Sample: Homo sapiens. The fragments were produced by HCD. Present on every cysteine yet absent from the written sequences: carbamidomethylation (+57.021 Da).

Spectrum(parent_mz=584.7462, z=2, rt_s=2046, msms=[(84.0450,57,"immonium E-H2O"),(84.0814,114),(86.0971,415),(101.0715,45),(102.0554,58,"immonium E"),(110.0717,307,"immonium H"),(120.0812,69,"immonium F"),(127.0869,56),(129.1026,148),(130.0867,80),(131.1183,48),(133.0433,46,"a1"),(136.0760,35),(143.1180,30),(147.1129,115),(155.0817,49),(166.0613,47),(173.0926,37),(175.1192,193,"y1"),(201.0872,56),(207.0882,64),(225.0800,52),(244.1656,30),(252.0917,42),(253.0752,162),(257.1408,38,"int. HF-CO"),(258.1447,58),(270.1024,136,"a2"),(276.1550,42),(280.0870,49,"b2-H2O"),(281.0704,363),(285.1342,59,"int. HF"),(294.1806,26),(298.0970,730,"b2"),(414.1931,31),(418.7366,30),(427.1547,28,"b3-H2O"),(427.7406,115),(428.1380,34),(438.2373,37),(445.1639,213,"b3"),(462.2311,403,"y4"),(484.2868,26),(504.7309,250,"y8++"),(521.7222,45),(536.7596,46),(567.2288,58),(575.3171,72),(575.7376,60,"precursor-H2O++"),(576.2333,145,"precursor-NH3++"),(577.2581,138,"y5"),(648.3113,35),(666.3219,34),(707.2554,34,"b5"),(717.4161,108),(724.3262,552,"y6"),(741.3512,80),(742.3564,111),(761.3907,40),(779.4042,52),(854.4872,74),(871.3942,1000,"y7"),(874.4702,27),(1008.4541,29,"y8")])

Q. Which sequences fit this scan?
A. CHFFN(deam)GTER
Chance of being right: 0.99

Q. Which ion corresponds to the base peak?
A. m/z 871.3942 = y7; the last 7 residues (FFNGTER), charge 1+.

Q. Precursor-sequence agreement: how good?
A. Expected m/z 584.7456; deviation +0.9 ppm.

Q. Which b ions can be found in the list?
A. b2, b3 and b5.